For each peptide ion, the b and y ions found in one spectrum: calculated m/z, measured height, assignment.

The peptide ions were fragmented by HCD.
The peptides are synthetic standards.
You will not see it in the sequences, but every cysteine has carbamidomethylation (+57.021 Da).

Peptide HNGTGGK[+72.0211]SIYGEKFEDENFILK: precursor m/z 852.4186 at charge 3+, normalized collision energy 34
Mz 147.113 Int 100 y1
Mz 155.069 Int 60 b3++
Mz 187.144 Int 10 y3++
Mz 252.109 Int 90 b2
Mz 260.197 Int 83 y2
Mz 362.672 Int 11 b7++
Mz 373.281 Int 19 y3
Mz 406.188 Int 18 b8++
Mz 520.349 Int 12 y4
Mz 524.221 Int 9 b6
Mz 634.392 Int 15 y5
Mz 641.838 Int 18 y10++
Mz 724.337 Int 43 b7
Mz 763.435 Int 24 y6
Mz 774.876 Int 9 b14++
Mz 811.369 Int 45 b8
Mz 816.401 Int 13 y13++
Mz 839.397 Int 14 b15++
Mz 878.462 Int 22 y7
Mz 896.910 Int 19 b16++
Mz 924.453 Int 53 b9
Mz 961.432 Int 12 b17++
Mz 1007.504 Int 36 y8
Mz 1016.517 Int 11 y16++
Mz 1018.453 Int 43 b18++
Mz 1073.539 Int 12 y18++
Mz 1087.517 Int 49 b10
Mz 1091.987 Int 16 b19++
Mz 1124.063 Int 8 y19++
Mz 1144.538 Int 21 b11
Mz 1148.529 Int 10 b20++
Mz 1152.573 Int 25 y20++
Mz 1154.573 Int 59 y9
Mz 1209.595 Int 17 y21++
Mz 1273.581 Int 46 b12
Mz 1282.668 Int 25 y10
Mz 1411.710 Int 10 y11
Mz 1468.732 Int 39 y12
Mz 1631.795 Int 36 y13
Mz 1831.911 Int 9 y15

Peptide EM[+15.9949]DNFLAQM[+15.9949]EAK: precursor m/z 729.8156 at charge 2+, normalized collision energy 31
Mz 147.113 Int 62 y1
Mz 218.150 Int 30 y2
Mz 277.085 Int 12 b2
Mz 347.193 Int 17 y3
Mz 392.112 Int 2 b3
Mz 494.228 Int 33 y4
Mz 506.155 Int 2 b4
Mz 534.263 Int 2 y9++
Mz 591.777 Int 1 y10++
Mz 622.286 Int 18 y5
Mz 653.224 Int 1 b5
Mz 665.294 Int 8 y11++
Mz 693.324 Int 100 y6
Mz 766.308 Int 2 b6
Mz 806.408 Int 48 y7
Mz 953.476 Int 16 y8
Mz 1067.519 Int 12 y9
Mz 1182.546 Int 22 y10

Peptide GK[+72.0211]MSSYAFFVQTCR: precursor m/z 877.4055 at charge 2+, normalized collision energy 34
Mz 175.119 Int 17 y1
Mz 258.145 Int 100 b2
Mz 389.185 Int 15 b3
Mz 564.256 Int 3 y4

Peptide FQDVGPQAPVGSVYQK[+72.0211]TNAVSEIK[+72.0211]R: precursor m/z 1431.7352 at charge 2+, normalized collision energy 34
Mz 175.119 Int 39 y1
Mz 276.134 Int 26 b2
Mz 375.235 Int 57 y2
Mz 391.161 Int 63 b3
Mz 488.319 Int 46 y3
Mz 490.230 Int 20 b4
Mz 617.362 Int 13 y4
Mz 704.394 Int 100 y5
Mz 803.462 Int 41 y6
Mz 843.400 Int 51 b8
Mz 874.499 Int 24 y7
Mz 988.542 Int 47 y8
Mz 1010.539 Int 17 y17++
Mz 1089.590 Int 67 y9
Mz 1289.706 Int 59 y10
Mz 1417.765 Int 48 y11
Mz 1580.828 Int 76 y12
Mz 1679.896 Int 18 y13
Mz 1823.950 Int 53 y15

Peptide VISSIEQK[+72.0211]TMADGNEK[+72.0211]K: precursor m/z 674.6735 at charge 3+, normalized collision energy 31
Mz 147.113 Int 43 y1
Mz 213.160 Int 69 b2
Mz 300.192 Int 16 b3
Mz 324.172 Int 2 y5++
Mz 347.229 Int 29 y2
Mz 381.685 Int 4 y6++
Mz 387.224 Int 10 b4
Mz 417.204 Int 24 y7++
Mz 476.271 Int 31 y3
Mz 500.308 Int 10 b5
Mz 529.790 Int 1 b9++
Mz 590.314 Int 13 y4
Mz 629.350 Int 6 b6
Mz 633.306 Int 22 y10++
Mz 647.336 Int 43 y5
Mz 697.335 Int 2 y11++
Mz 757.409 Int 13 b7
Mz 762.363 Int 60 y6
Mz 833.400 Int 100 y7
Mz 838.396 Int 1 b15++
Mz 957.525 Int 5 b8
Mz 964.440 Int 35 y8
Mz 1065.488 Int 57 y9
Mz 1265.604 Int 7 y10
Mz 1375.677 Int 4 b12

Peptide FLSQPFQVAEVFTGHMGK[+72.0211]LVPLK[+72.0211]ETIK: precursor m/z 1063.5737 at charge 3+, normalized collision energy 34
Mz 147.113 Int 9 y1
Mz 260.197 Int 5 y2
Mz 261.160 Int 66 b2
Mz 348.192 Int 14 b3
Mz 361.245 Int 11 y3
Mz 476.250 Int 6 b4
Mz 490.287 Int 13 y4
Mz 573.303 Int 2 b5
Mz 690.403 Int 12 y5
Mz 720.372 Int 2 b6
Mz 803.487 Int 2 y6
Mz 819.468 Int 7 y13++
Mz 898.503 Int 3 y15++
Mz 900.540 Int 100 y7
Mz 972.037 Int 8 y16++
Mz 999.608 Int 17 y8
Mz 1021.571 Int 5 y17++
Mz 1086.093 Int 6 y18++
Mz 1112.693 Int 12 y9
Mz 1121.611 Int 13 y19++
Mz 1171.145 Int 8 y20++
Mz 1235.175 Int 4 y21++
Mz 1308.709 Int 3 y22++
Mz 1312.809 Int 4 y10
Mz 1357.235 Int 13 y23++
Mz 1369.830 Int 24 y11
Mz 1465.262 Int 3 b25++
Mz 1500.871 Int 14 y12
Mz 1637.929 Int 4 y13
Mz 1694.951 Int 7 y14
Mz 1795.999 Int 7 y15
Mz 1943.067 Int 8 y16

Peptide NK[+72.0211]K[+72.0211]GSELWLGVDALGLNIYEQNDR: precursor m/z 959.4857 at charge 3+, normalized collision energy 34
Mz 175.119 Int 27 y1
Mz 258.145 Int 6 b3++
Mz 290.146 Int 5 y2
Mz 315.166 Int 18 b2
Mz 330.172 Int 4 b5++
Mz 404.189 Int 3 y3
Mz 515.282 Int 18 b3
Mz 532.247 Int 18 y4
Mz 544.275 Int 16 b8++
Mz 572.304 Int 3 b4
Mz 600.817 Int 4 b9++
Mz 629.327 Int 16 b10++
Mz 659.336 Int 4 b5
Mz 661.290 Int 19 y5
Mz 771.894 Int 2 b13++
Mz 788.378 Int 10 b6
Mz 824.353 Int 50 y6
Mz 901.463 Int 34 b7
Mz 937.437 Int 17 y7
Mz 1051.480 Int 46 y8
Mz 1087.542 Int 24 b8
Mz 1164.564 Int 24 y9
Mz 1200.626 Int 7 b9
Mz 1221.586 Int 100 y10
Mz 1257.647 Int 10 b10
Mz 1334.670 Int 23 y11
Mz 1356.716 Int 4 b11
Mz 1405.707 Int 11 y12
Mz 1520.734 Int 14 y13
Mz 1619.802 Int 3 y14
Mz 1676.824 Int 10 y15

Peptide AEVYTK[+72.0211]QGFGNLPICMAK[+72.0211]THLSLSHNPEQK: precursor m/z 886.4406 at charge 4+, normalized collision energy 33
Mz 147.113 Int 18 y1
Mz 201.087 Int 100 b2
Mz 275.171 Int 21 y2
Mz 300.155 Int 61 b3
Mz 463.219 Int 9 b4
Mz 501.267 Int 92 y4
Mz 564.266 Int 12 b5
Mz 615.310 Int 38 y5
Mz 645.333 Int 11 y11++
Mz 695.857 Int 11 y12++
Mz 752.369 Int 16 y6
Mz 764.383 Int 15 b6
Mz 795.912 Int 7 b14++
Mz 795.915 Int 7 y13++
Mz 831.434 Int 24 y14++
Mz 839.401 Int 30 y7
Mz 892.441 Int 16 b7
Mz 896.954 Int 29 y15++
Mz 949.463 Int 14 b8
Mz 952.485 Int 13 y8
Mz 1039.517 Int 49 y9
Mz 1096.531 Int 13 b9
Mz 1152.601 Int 32 y10
Mz 1252.619 Int 17 b21++
Mz 1267.595 Int 17 b11
Mz 1289.660 Int 33 y11
Mz 1380.679 Int 13 b12
Mz 1390.707 Int 34 y12
Mz 1590.816 Int 8 b14
Mz 1590.823 Int 8 y13
Mz 1661.861 Int 12 y14

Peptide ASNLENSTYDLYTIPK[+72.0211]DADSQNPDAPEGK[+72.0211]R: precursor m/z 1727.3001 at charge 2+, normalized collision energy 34
Mz 175.119 Int 9 y1
Mz 273.119 Int 14 b3
Mz 386.203 Int 11 b4
Mz 432.257 Int 31 y3
Mz 515.246 Int 19 b5
Mz 658.352 Int 60 y5
Mz 716.321 Int 14 b7
Mz 729.389 Int 100 y6
Mz 941.469 Int 49 y8
Mz 1055.512 Int 15 y9
Mz 1270.602 Int 17 y11
Mz 1868.862 Int 45 y16

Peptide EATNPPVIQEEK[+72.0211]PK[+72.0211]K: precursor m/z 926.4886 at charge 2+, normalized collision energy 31
Mz 147.113 Int 5 y1
Mz 201.087 Int 13 b2
Mz 302.135 Int 4 b3
Mz 347.229 Int 5 y2
Mz 416.178 Int 3 b4
Mz 444.282 Int 30 y3
Mz 513.230 Int 2 b5
Mz 610.283 Int 1 b6
Mz 644.398 Int 9 y4
Mz 670.377 Int 12 y10++
Mz 709.352 Int 1 b7
Mz 718.903 Int 100 y11++
Mz 773.440 Int 2 y5
Mz 822.436 Int 1 b8
Mz 853.436 Int 4 b14++
Mz 902.483 Int 1 y6
Mz 950.494 Int 1 b9
Mz 1030.542 Int 10 y7
Mz 1143.626 Int 8 y8
Mz 1242.694 Int 4 y9
Mz 1339.747 Int 13 y10
Mz 1436.800 Int 25 y11

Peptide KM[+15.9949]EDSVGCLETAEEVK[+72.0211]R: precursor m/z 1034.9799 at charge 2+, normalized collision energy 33
Mz 175.119 Int 51 y1
Mz 276.138 Int 24 b2
Mz 375.235 Int 29 y2
Mz 405.180 Int 14 b3
Mz 474.303 Int 27 y3
Mz 520.207 Int 29 b4
Mz 603.346 Int 41 y4
Mz 607.239 Int 6 b5
Mz 653.819 Int 7 y10++
Mz 706.308 Int 20 b6
Mz 732.389 Int 24 y5
Mz 803.426 Int 36 y6
Mz 904.473 Int 100 y7
Mz 1033.516 Int 79 y8
Mz 1146.600 Int 58 y9
Mz 1363.652 Int 64 y11

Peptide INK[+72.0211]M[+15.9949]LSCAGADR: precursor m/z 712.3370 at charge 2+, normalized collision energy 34
Mz 175.119 Int 100 y1
Mz 418.204 Int 33 y4
Mz 428.250 Int 61 b3
Mz 489.242 Int 38 y5
Mz 575.286 Int 29 b4